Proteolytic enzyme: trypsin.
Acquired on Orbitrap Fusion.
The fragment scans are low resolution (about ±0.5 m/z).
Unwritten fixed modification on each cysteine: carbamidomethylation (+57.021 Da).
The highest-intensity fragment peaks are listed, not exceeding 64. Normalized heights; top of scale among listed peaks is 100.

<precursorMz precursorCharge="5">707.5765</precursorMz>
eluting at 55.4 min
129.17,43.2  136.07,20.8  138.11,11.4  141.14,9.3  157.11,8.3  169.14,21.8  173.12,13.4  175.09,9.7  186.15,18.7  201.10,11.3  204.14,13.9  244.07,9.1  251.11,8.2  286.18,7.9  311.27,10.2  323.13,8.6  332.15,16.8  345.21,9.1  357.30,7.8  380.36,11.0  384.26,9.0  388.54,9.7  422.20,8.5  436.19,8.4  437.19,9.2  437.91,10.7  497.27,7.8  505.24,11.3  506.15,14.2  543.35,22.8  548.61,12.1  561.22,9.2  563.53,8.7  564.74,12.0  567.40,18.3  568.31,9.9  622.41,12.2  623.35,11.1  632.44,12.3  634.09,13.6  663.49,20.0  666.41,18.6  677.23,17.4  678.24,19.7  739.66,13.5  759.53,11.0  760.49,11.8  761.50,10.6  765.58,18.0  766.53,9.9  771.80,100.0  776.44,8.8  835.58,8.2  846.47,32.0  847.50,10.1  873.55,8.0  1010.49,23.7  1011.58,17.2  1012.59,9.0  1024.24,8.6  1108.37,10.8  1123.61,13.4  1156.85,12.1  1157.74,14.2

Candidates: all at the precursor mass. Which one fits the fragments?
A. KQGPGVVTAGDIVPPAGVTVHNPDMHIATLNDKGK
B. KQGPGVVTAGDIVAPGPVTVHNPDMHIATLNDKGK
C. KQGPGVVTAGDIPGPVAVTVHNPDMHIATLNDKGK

A
Match counts for b and y ions: 19 for A, 17 for B and 17 for C.

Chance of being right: 0.99
Annotated peaks: 204.14 -> y2 | 332.15 -> y3 | 561.22 -> y5 | 846.47 -> y8 | 1024.24 -> y19 2+ | 1108.37 -> y21 2+ | 1156.85 -> y22 2+ | 771.80 -> y22 3+ | 567.40 -> b6 | 666.41 -> b7 | 384.26 -> b8 2+ | 1010.49 -> b11 | 1123.61 -> b12 | 186.15 -> y2-H2O | 286.18 -> a3 | 129.17 -> b2 2+ or y1-H2O | 847.50 -> y8 isotope | 1011.58 -> b11 isotope